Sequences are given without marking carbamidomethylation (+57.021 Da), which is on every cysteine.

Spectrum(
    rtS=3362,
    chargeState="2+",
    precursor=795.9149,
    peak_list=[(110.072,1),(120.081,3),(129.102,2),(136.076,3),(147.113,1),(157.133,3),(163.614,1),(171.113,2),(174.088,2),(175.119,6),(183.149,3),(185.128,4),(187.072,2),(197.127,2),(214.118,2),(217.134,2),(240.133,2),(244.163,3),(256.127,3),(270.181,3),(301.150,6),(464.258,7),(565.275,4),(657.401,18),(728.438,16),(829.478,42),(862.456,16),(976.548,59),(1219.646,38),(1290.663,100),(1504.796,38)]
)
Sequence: NSVANEFTAGGAALLR
Conf.: highly likely
Close rivals: -
Modified residues: none | Molecular formula: C68H111N21O23 | Calculated mass: 1589.8162 Da | Explained intensity: 76% | Backbone bonds with an ion: 7 of 15 | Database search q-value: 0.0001 | From protein: tRNA ligase phosphodiesterase domain-containing protein (CHLRE_07g352800v5, A0A2K3DLH3) | Taxon: Chlamydomonas reinhardtii | Neutral mass: 1589.815 Da
Explained peaks:
120.081	imm(F)
157.133	internal AL-CO
171.113	internal VA
174.088	a2
175.119	y1
185.128	internal AL
301.150	b3
657.401	y7
728.438	y8
829.478	y9
976.548	y10
1219.646	y12
1290.663	y13

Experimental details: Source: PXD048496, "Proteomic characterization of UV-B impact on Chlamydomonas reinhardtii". Biological source: Chlamydomonas reinhardtii. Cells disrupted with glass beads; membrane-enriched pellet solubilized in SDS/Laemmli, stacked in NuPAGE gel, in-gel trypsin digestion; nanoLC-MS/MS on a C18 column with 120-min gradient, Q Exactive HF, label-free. Recorded for this sample: material: cells, membrane-enriched pellet; treatment: control (UV-B blocked); time: 16 h; medium: High Salt Medium. The enzyme used for digestion was trypsin. Data were collected on Q Exactive HF.